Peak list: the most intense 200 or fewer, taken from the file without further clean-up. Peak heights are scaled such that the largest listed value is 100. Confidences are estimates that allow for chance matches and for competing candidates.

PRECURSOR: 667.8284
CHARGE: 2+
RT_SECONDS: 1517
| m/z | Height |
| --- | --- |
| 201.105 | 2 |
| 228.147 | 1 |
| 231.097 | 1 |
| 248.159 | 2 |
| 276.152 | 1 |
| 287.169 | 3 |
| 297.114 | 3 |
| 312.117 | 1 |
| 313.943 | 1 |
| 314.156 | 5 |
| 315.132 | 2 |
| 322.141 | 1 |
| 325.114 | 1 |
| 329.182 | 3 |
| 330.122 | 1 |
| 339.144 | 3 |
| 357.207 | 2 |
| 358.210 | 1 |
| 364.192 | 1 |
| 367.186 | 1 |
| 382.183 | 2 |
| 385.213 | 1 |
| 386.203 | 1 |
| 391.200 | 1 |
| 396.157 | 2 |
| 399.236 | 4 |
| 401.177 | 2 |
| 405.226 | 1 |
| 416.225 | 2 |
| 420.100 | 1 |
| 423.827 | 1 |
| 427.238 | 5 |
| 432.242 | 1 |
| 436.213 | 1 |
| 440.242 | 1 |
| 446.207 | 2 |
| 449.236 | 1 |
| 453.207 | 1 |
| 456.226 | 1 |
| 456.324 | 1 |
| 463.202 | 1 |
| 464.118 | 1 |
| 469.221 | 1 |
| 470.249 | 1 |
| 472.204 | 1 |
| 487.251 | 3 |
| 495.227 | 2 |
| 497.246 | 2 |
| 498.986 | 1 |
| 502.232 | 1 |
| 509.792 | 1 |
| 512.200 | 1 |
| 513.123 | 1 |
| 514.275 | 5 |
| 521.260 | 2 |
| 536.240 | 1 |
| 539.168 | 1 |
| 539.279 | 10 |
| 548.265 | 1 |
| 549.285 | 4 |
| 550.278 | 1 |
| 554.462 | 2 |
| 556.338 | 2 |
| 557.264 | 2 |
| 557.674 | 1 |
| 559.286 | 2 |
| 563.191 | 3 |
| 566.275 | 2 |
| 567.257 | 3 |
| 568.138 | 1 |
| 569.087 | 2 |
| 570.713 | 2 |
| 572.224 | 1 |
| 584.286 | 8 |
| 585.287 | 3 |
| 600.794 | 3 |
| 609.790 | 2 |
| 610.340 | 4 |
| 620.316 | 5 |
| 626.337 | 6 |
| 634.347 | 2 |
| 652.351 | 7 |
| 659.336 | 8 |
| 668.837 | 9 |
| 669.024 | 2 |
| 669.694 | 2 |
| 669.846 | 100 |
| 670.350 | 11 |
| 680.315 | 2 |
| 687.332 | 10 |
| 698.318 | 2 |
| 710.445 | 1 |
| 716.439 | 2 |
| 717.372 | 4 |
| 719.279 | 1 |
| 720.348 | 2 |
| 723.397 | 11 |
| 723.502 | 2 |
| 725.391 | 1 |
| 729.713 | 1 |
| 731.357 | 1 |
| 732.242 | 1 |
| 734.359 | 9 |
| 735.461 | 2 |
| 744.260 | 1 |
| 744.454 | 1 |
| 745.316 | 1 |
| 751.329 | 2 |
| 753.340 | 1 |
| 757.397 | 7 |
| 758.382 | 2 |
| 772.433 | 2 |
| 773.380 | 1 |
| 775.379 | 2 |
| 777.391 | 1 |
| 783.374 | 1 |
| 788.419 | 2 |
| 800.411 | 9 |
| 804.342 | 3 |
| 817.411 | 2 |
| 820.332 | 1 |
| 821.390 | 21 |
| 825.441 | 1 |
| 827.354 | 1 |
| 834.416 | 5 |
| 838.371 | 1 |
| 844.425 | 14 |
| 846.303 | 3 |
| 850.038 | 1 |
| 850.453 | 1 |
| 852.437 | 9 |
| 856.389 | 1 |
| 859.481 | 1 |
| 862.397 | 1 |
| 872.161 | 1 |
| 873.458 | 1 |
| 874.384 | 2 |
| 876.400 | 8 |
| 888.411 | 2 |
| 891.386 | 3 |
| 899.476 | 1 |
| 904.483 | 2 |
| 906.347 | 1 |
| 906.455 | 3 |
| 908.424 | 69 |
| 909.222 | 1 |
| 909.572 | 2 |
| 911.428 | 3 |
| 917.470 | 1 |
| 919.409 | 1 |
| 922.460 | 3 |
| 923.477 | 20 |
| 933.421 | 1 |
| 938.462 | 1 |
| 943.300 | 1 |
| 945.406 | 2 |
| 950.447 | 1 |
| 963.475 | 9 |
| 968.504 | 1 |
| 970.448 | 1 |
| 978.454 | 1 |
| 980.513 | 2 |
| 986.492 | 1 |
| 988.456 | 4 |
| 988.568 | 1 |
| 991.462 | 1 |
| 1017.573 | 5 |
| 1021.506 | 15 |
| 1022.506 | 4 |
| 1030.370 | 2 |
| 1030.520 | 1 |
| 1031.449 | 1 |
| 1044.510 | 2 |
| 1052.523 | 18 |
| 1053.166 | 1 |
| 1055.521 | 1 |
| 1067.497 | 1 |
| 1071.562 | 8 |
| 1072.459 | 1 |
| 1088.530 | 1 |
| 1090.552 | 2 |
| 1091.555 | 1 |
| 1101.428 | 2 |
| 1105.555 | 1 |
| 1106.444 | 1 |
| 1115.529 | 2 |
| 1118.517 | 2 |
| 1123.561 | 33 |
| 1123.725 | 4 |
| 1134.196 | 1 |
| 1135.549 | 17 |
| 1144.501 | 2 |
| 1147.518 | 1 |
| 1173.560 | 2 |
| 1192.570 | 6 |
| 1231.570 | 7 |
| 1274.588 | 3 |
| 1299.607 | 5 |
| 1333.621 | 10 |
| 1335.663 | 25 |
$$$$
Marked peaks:
549.285,y4
620.316,y5
734.359,y6
821.390,y7
908.424,y8
1021.506,y9
1135.549,y10
757.397,y7-64
844.425,y8-64
1118.517,y10-17
446.207,internal ANM[Oxidation]L
1022.506,y9 isotope
Rank 1: AQNISSNANM[Oxidation]LR, very strong
Mods: oxidation on M10; Monoisotopic mass: 1333.6408 Da; Intensity explained: 21%; Bond coverage: 7 of 11; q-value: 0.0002; Observed mass: 1333.642 Da; Order not shown by the fragments: A1-Q2, N9-R12

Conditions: This sample is of Homo sapiens origin. The study examines protein persulfidation and total proteome changes in esophageal epithelium across healthy squamous, reflux-exposed (GERD) and metaplastic (Barrett's esophagus) tissue from patients. Experimental models altering hydrogen sulfide levels are also used. Sample conditions: material: esophageal biopsy. The digestion used trypsin. Analysis was carried out on timsTOF Pro 2.